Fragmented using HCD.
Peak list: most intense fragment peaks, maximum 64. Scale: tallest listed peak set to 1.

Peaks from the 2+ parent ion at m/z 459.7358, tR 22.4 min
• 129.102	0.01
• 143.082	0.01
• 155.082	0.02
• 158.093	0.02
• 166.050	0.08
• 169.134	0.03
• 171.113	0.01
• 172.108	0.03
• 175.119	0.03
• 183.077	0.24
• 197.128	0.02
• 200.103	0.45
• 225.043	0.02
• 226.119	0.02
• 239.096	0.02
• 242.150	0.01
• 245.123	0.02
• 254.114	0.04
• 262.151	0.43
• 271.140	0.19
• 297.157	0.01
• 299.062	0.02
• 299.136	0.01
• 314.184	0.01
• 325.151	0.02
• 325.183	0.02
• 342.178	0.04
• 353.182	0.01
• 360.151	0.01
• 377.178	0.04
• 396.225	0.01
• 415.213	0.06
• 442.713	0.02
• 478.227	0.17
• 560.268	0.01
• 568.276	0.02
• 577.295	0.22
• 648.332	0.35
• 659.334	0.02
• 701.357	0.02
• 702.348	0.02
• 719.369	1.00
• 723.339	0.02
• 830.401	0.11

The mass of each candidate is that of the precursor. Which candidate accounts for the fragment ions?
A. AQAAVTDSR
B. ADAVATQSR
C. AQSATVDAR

Answer: A
b and y ions with a match: 10 for A, 2 for B and 3 for C.

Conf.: very strong
Fragment annotation: 143.082 internal-AA, 158.093 y1-17, 171.113 internal-AV, 172.108 a2, 175.119 y1, 183.077 b2-17, 200.103 b2, 242.150 internal-AAV, 245.123 y2-17, 254.114 b3-17, 262.151 y2, 271.140 b3, 314.184 a4, 325.151 b4-17, 342.178 b4, 360.151 y3-17, 377.178 y3, 415.213 y8-18^2+, 478.227 y4, 560.268 y5-17, 577.295 y5, 648.332 y6, 701.357 y7-18, 702.348 y7-17, 719.369 y7, 830.401 y8-17